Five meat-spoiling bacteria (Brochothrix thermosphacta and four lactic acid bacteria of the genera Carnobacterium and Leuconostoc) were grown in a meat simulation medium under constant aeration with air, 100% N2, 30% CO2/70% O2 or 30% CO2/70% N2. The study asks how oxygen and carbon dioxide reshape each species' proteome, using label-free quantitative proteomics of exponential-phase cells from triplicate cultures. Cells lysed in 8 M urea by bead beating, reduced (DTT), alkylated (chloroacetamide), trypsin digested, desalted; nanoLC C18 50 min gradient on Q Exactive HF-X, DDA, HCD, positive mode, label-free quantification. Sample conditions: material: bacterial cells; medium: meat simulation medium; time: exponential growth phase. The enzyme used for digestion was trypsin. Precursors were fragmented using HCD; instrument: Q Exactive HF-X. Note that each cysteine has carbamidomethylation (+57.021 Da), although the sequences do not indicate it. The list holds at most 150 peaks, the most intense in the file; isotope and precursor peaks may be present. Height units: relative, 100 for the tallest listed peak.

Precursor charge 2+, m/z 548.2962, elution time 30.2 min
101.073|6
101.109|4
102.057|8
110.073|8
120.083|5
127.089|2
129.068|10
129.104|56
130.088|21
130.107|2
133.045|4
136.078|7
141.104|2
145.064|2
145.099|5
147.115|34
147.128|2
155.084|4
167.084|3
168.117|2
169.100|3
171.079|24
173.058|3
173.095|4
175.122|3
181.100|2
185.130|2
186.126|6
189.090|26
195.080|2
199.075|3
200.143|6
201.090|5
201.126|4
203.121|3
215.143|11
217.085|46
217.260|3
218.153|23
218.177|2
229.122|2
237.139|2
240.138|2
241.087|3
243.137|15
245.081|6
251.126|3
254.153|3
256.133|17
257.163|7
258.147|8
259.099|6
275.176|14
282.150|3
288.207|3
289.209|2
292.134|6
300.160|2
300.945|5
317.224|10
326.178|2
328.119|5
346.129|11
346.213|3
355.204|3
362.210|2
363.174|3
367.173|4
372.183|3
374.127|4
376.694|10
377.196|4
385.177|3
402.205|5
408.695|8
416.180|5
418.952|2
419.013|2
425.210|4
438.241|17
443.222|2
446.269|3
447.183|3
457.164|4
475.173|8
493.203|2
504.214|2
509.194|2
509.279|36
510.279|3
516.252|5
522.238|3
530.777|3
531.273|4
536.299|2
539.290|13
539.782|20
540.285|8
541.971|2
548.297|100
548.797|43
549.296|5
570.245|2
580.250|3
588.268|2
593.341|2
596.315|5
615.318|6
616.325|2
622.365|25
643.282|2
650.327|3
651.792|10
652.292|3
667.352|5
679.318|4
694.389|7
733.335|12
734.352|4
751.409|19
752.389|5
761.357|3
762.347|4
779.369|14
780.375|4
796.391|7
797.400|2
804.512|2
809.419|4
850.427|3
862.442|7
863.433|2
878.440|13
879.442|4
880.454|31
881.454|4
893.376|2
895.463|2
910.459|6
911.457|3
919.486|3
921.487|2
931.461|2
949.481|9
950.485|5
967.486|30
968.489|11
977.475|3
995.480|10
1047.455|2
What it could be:
1. KGTDTFEVAK [high, 99%]
Elemental formula: C48H78N12O17 | Monoisotopic mass: 1094.5608 Da | Explained intensity: 44% | Backbone bonds with an ion: 9 of 9 | Order taken from the database: none
Marked peaks: y(1) = 147.115, y(2) = 218.153, y(3) = 317.224, y(4) = 446.269, y(5) = 593.341, y(6) = 694.389, y(7) = 809.419, y(8) = 910.459, y(9) = 967.486, b(2) = 186.126, b(4) = 402.205, b(6) = 650.327, b(7) = 779.369, b(8) = 878.440, b(9) = 949.481, y(1)-H2O = 129.104, y(1)-NH3 = 130.088, y(2)-H2O = 200.143, y(2)-NH3 = 201.126, b(2)-H2O = 168.117, b(2)-NH3 = 169.100, b(4)-NH3 = 385.177, b(7)-H2O = 761.357, b(7)-NH3 = 762.347, b(9)-H2O = 931.461, a(1) = 101.109, a(9) = 921.487, p-H2O^2 = 539.290, p-NH3^2 = 539.782, p^2 = 548.297, int. EVA-H2O = 282.150, int. EVA = 300.160, int. DTFE = 493.203, imm. E = 102.057, imm. F = 120.083, y(1)-H2O M+1 = 130.107, p-NH3^2 M+1 = 540.285, p^2 M+1 = 548.797, p^2 M+2 = 549.296, b(7) M+1 = 780.375, b(8) M+1 = 879.442, y(8) M+1 = 911.457, b(9) M+1 = 950.485, y(9) M+1 = 968.489
Probably mixed in: TDEEIAYQK, 2+, precursor 548.77. Ions: b(2) = 217.085, y(2) = 275.176, b(3) = 346.129, y(3) = 438.241, b(4) = 475.173, y(4) = 509.279, y(5) = 622.365, y(6) = 751.409, y(7) = 880.454, y(8) = 995.480